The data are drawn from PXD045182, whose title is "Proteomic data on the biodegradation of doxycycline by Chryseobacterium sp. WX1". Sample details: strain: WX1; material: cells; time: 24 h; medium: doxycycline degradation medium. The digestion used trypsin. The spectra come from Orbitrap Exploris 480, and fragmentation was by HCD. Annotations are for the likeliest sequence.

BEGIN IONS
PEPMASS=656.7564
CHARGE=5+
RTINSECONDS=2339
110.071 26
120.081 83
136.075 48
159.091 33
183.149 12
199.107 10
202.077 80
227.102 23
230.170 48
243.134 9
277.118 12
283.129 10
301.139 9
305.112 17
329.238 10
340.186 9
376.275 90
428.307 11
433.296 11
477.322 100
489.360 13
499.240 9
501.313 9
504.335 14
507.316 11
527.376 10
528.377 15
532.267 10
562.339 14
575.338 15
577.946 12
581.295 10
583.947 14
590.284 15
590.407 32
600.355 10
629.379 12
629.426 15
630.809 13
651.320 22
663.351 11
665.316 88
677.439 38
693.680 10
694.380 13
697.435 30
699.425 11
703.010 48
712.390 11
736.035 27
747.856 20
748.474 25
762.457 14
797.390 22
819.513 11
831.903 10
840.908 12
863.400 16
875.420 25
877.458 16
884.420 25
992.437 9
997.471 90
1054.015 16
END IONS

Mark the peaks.
376.275 (y1), 477.322 (y2), 590.407 (y3), 677.439 (y4), 748.474 (y5), 819.513 (y6), 630.809 (b9^2), 747.856 (b11^2), 797.390 (b12^2), 840.908 (b13^2), 884.420 (b14^2), 997.471 (b16^2), 665.316 (b16^3), 1054.015 (b17^2), 703.010 (b17^3), 736.035 (b18^3), 699.425 (y12-H2O^2), 831.903 (b13-H2O^2), 875.420 (b14-H2O^2), 199.107 (internal PE-CO), 227.102 (internal PE), 243.134 (internal EI), 340.186 (internal PEI), 110.071 (imm. H), 136.075 (imm. Y), 230.170 (whole tag)

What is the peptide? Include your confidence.
(tmt)-AMGEHHRPDYAVSSPEIVLAAAASITK(tmt)
Confidence: 0.99

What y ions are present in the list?
y1, y2, y3, y4, y5 and y6.

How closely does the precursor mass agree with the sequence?
The error is -0.9 ppm, given a calculated m/z of 656.7570.

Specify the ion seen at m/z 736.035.
Ion b18^3 is the peak at m/z 736.035: the first 18 residues (AMGEHHRPDYAVSSPEIV), charge 3+.